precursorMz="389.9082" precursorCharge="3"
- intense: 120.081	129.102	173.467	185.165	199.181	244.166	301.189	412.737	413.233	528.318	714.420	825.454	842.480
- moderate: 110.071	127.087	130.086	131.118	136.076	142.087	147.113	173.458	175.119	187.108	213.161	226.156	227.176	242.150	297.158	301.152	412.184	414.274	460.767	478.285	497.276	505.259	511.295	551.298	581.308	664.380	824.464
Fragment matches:
  147.113 y1 +K
  244.166 y2 +P
  301.189 y3 +G
  414.274 y4 +L
  528.318 y5 +N
  714.420 y6 +K[+58.0055]
  842.480 y7 +Q
  478.285 y8++ +I
  213.161 b2 +VL
  129.102 y1-H2O
  130.086 y1-NH3
  226.156 y2-H2O
  511.295 y5-NH3
  825.454 y7-NH3
  413.233 y7-NH3++
  185.165 a2
  199.181 int. LI-CO
  227.176 int. LI
  242.150 int. IQ
  301.152 int. K[+58.0055]N
Leading candidate: VLIQK[+58.0055]NLGPK
Confidence in the match: 75%

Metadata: Sample source (organism): Homo sapiens. Sample details: material: immortalized podocytes, streptavidin pulldown; treatment: BioID bait Rac1; genotype: wild type. The protein sample was treated with trypsin for digestion. Instrument for these spectra: Orbitrap Fusion.